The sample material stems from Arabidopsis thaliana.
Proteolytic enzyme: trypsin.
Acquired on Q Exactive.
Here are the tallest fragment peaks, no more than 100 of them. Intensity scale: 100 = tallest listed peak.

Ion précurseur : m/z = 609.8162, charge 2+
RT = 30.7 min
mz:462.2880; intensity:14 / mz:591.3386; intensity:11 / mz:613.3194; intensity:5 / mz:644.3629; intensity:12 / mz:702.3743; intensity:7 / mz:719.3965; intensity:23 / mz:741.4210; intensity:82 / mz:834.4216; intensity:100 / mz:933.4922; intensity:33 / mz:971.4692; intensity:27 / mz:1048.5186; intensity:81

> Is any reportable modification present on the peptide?
No, none to report.

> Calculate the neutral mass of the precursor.
By the relation M = (m/z − 1.00728) × 2, M is 1217.618 Da.

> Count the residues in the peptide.
Residues: 11.

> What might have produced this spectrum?
1) GLDVDQETLTK | very strong

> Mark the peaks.
m/z 462.29: y4
m/z 591.34: y5
m/z 702.37: y6-17
m/z 719.40: y6
m/z 834.42: y7
m/z 933.49: y8
m/z 971.47: b9
m/z 1048.52: y9

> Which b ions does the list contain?
b9.